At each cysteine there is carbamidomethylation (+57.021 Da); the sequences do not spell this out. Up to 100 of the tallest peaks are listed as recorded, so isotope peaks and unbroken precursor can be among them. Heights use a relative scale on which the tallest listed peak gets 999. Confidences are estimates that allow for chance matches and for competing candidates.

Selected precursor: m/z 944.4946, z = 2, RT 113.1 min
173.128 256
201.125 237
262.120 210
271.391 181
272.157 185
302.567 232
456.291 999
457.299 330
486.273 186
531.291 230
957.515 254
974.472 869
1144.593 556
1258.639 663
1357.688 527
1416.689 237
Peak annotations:
y10	974.47
y12	1144.59
y13	1258.64
y14	1357.69
b5	531.29
internal FN	262.12
Interpretation: GVFNLVNGLGEDAGDALVK
Match probability: 60%
Close rivals: none close
Neutral mass: 1886.975 Da

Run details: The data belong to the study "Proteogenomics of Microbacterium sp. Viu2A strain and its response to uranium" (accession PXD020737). The sample was taken from Microbacterium sp. Conditions of this sample: strain: Viu2A. Enzymatic digestion was performed using trypsin. The instrument used was Q Exactive HF.